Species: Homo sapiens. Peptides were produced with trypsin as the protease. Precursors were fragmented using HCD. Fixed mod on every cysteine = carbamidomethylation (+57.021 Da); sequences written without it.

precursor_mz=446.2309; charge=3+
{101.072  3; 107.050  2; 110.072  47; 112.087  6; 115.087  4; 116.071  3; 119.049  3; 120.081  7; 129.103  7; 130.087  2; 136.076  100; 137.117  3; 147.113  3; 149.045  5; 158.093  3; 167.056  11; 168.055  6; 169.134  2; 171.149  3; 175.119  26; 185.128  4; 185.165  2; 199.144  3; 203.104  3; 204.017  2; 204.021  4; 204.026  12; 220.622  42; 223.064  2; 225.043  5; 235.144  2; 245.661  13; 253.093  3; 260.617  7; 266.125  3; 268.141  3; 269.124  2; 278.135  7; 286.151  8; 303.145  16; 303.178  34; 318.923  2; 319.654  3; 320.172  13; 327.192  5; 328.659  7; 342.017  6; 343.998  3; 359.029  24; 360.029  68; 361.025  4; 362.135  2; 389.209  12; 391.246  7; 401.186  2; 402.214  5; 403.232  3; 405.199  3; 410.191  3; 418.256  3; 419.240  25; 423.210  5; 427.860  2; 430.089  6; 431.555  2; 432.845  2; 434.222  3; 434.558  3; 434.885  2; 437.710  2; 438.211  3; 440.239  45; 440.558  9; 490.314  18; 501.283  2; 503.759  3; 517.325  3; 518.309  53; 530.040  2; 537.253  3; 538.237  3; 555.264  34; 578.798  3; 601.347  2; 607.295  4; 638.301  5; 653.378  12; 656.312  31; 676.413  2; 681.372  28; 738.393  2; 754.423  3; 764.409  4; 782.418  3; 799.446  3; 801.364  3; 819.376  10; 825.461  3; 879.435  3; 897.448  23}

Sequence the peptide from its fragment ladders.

Precursor: m/z 446.2309; charge: 3+; neutral mass: 1335.671 Da.

We read the y series from the C-terminus, starting from water plus a proton (19.018):
y1 175.119: +156.101 = R
y2 303.178: +128.059 = Q
y3 440.239: +137.061 = H
y4 555.264: +115.025 = D
y5 656.312: +101.048 = T
y6 819.376: +163.064 = Y
Mass difference, last y ion to MH+: 517.30 = a stretch that the mass alone does not identify

b series read N-terminus first; origin at a proton (1.007):
b2 320.172: +319.165 = possibly R + Y (order not shown)
b3 419.240: +99.068 = V
b4 518.309: +99.069 = V
b5 681.372: +163.063 = Y
b6 782.418: +101.046 = T
b7 897.448: +115.030 = D
Difference between MH+ less water and the last b ion: 421.22 = a stretch that the mass alone does not identify

From these steps alone: [319.165]VVYTDHQR.

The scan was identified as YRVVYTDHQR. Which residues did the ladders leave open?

Gap 319.165 -> YR (319.164)
Calculated mass 1335.668 Da; observed 1335.671 Da.

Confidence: 0.99
Interpreted peaks:
ion	m/z
imm. Y	136.08
b4	518.31
imm. H	110.07
y3	440.24
y3++	220.62
y2	303.18
y4	555.26
y5	656.31
b5	681.37
y1	175.12
b3	419.24
b7	897.45
a4	490.31
b2-NH3	303.15
b2	320.17
a5	653.38
y6	819.38
prec-NH3+++	440.56
y2-NH3	286.15
a3	391.25
y4++	278.14
y5++	328.66
imm. R-NH3	112.09
y5-H2O	638.30
y3-NH3	423.21
b3-NH3	402.21
b6-H2O	764.41
imm. Q	101.07
VV-CO internal	171.15
y1-NH3	158.09
b7-H2O	879.44
y4-H2O	537.25
DH internal	253.09
y5-H2O++	319.65
HQ internal	266.13
y9-NH3++	578.80
y6++	410.19
b6	782.42
VV internal	199.14
y4-NH3	538.24
a6	754.42
y6-H2O	801.36
b4-NH3	501.28
y6-H2O++	401.19